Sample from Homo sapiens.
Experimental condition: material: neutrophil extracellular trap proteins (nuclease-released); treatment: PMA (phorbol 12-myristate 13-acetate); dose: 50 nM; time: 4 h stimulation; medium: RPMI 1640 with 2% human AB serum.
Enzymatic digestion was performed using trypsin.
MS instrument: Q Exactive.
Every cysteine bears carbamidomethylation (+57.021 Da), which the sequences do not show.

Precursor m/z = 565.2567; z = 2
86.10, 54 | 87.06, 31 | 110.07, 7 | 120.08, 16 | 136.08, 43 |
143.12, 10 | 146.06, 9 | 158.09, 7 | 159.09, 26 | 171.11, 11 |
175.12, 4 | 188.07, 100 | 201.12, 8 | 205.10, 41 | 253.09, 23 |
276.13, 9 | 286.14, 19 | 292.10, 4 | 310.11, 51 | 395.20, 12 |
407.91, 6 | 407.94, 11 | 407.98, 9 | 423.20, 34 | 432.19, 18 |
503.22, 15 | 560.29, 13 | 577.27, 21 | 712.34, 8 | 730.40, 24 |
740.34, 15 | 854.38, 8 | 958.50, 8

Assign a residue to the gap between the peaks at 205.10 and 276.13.
It works out to 71.03, which fits alanine (A) (residue mass 71.04).

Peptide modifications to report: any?
No, nothing to report.

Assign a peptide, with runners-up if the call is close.
- DHGLPGYNAW (confidence 0.99)

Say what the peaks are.
86.10	L/I immonium
310.11	b3
136.08	Y immonium
205.10	y1
423.20	b4
87.06	N immonium
159.09	W immonium
253.09	b2
577.27	b6
432.19	internal PGYN
503.22	internal PGYNA
740.34	b7
395.20	a4
171.11	internal GL
143.12	internal GL-28
276.13	y2
854.38	b8
712.34	a7
110.07	H immonium
292.10	b3-18

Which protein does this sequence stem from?
Eosinophil peroxidase (EPX, P11678), residues 565 to 574 (shared; other genes: 1).

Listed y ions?
y1 and y2.